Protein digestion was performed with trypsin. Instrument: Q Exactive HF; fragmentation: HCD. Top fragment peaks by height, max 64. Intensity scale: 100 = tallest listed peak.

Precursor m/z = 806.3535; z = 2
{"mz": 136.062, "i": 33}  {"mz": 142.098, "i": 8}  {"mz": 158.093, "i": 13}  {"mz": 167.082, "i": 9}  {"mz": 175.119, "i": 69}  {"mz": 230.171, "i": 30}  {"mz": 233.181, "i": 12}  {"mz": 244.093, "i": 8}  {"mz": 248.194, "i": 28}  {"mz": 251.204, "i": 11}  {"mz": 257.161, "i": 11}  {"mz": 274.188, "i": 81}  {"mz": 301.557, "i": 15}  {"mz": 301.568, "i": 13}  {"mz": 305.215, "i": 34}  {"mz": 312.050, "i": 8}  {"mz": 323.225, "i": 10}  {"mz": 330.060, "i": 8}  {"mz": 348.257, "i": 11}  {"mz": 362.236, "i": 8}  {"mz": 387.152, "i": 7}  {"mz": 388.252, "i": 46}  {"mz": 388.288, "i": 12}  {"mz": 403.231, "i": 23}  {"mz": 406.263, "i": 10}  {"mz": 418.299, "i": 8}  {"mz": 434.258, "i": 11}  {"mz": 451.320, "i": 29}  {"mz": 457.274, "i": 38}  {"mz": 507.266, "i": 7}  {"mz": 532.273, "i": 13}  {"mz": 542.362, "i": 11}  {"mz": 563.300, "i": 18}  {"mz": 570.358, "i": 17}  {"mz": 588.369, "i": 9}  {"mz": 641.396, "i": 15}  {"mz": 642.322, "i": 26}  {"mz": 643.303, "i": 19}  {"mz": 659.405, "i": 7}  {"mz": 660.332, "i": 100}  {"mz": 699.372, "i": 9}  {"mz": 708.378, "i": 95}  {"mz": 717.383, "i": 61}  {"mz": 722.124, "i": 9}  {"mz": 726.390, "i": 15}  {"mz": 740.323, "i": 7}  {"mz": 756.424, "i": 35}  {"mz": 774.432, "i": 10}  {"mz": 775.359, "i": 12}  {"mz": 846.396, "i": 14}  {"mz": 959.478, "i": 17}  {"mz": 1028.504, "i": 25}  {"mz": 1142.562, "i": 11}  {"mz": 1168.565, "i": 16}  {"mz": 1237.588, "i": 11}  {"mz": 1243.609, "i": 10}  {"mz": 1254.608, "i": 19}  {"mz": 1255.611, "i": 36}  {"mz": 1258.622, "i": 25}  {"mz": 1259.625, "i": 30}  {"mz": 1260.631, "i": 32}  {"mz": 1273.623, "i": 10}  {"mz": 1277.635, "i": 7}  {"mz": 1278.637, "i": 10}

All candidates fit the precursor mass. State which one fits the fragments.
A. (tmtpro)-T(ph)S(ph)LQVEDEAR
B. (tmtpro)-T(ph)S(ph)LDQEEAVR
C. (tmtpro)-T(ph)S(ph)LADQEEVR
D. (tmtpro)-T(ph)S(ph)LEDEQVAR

C: (tmtpro)-T(ph)S(ph)LADQEEVR.

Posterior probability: 99%
Assignments:
158.093,y1-NH3
175.119,y1
257.161,y2-NH3
274.188,y2
305.215,tag ion
387.152,int(QEE)
403.231,y3
532.273,y4
642.322,y5-H2O
643.303,y5-NH3
660.332,y5
775.359,y6
846.396,y7
959.478,y8
1028.504,y9-H3PO4